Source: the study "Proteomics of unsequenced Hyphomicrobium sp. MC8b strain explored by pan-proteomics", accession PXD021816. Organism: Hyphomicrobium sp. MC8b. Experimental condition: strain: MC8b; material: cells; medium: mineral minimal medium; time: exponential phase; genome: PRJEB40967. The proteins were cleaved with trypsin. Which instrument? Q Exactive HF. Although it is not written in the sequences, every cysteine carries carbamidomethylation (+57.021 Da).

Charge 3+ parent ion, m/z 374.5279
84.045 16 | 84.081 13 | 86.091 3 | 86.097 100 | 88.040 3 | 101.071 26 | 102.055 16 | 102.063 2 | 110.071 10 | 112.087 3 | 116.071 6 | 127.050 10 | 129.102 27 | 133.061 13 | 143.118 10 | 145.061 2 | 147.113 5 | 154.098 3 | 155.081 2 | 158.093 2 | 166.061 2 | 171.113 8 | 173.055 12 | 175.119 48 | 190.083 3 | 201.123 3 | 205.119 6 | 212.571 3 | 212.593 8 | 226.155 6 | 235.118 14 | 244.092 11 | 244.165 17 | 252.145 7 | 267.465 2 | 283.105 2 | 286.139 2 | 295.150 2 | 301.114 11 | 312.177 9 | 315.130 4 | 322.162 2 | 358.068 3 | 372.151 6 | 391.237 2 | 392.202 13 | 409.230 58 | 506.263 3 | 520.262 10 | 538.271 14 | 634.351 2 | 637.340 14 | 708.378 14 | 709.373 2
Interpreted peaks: 86.097 (Imm-L/I), 409.230 (y3), 175.119 (y1), 101.071 (Imm-Q), 102.055 (Imm-E), 84.045 (Imm-E-H2O), 708.378 (y6), 538.271 (y4), 235.118 (internal-PH), 637.340 (y5), 392.202 (y3-NH3), 173.055 (internal-GD), 301.114 (internal-GDQ), 244.092 (internal-DQ), 143.118 (a2), 520.262 (y4-H2O), 110.071 (Imm-H), 312.177 (y2), 171.113 (b2), 205.119 (y3^2+), 372.151 (internal-GDQA), 315.130 (internal-DQA), 112.087 (Imm-R-NH3), 88.040 (Imm-D), 295.150 (y2-NH3), 145.061 (internal-GD-CO), 158.093 (y1-NH3), 286.139 (b3)
ID: LGDQAVEPHR [secure, 99%]
Modified residues: none; Elemental formula: C47H76N16O16; Theoretical neutral mass: 1120.5625 Da; Error: -0.6 ppm; Share of listed intensity explained: 75%; Bonds covered: 8 of 9; From protein: Energy-dependent translational throttle protein EttA (ettA, A0A1I7NWI9); Position in protein: 535-544